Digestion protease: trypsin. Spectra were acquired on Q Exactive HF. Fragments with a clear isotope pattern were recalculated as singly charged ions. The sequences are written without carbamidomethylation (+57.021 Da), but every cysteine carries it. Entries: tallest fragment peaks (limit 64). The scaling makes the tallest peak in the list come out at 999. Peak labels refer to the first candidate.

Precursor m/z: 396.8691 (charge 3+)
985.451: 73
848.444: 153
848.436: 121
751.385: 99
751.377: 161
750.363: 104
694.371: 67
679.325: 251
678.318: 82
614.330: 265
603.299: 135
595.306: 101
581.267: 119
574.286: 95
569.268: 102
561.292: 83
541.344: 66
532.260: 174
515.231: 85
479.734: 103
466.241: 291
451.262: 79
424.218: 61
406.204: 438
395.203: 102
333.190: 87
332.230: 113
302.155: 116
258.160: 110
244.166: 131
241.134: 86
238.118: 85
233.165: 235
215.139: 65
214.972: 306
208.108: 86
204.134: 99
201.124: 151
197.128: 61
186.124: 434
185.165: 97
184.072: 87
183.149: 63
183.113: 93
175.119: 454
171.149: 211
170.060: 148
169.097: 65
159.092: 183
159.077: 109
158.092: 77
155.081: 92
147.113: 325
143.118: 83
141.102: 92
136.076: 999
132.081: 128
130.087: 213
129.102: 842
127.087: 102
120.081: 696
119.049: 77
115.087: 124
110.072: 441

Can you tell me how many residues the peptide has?
10 amino acid residues.

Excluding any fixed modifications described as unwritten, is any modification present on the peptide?
No, there is none to report.

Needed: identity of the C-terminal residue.
R, arginine.

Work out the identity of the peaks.
175.119 = y_1 +R | 395.203 = y_3 +GY | 466.241 = y_4 +A | 603.299 = y_5 +H | 302.155 = y_5 2+ | 750.363 = y_6 +F | 424.218 = y_7 2+ +P | 158.092 = y_1-NH3 | 479.734 = y_8-NH3 2+ | 569.268 = b_5-NH3 | 186.124 = a_2 | 110.072 = immonium H | 120.081 = immonium F | 136.076 = immonium Y

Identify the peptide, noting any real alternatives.
NVQPFHAGYR
Confidence in the match: 0.99
Other contenders: -